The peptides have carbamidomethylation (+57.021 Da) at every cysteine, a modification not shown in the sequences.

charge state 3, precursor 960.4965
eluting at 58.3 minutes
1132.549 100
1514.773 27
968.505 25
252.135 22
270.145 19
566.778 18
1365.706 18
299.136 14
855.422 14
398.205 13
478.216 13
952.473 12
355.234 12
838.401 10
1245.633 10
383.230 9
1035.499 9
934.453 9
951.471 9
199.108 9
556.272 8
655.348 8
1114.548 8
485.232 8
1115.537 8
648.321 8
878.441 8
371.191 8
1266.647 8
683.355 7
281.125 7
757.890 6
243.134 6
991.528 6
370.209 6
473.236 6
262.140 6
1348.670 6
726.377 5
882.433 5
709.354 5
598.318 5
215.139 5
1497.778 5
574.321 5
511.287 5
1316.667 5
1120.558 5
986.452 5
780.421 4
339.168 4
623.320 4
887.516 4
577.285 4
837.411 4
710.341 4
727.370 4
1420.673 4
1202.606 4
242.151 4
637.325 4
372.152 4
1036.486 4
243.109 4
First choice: AGIELNQELPSNVPTALPTGTQAVSEDK [99%]
Mods: none | Calculated mass: 2878.4560 Da | Bonds covered: 17 of 27 | Measured neutral mass: 2878.468 Da
Peak assignments: PT internal 199.108 | IE-CO internal 215.139 | b3 242.151 | NQ internal 243.109 | IE internal 243.134 | PTA-H2O internal 252.135 | y2 262.140 | PTA internal 270.145 | PSN-H2O internal 281.125 | PSN internal 299.136 | b4 371.191 | NQE internal 372.152 | PTAL internal 383.230 | PSNV internal 398.205 | y4 478.216 | PTGTQA internal 556.272 | y11^2 566.778 | y5 577.285 | b6 598.318 | y12^2 623.320 | y6 648.321 | b7 726.377 | y15^2 757.890 | b8-H2O 837.411 | b8-NH3 838.401 | b8 855.422 | y9 934.453 | b9-NH3 951.471 | b9 968.505 | y10 1035.499 | y11-H2O 1114.548 | y11 1132.549 | y12 1245.633 | b12 1266.647 | y13 1316.667 | b13-NH3 1348.670 | b13 1365.706 | y15 1514.773

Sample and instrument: Digestion: trypsin. Method used for fragmentation: HCD.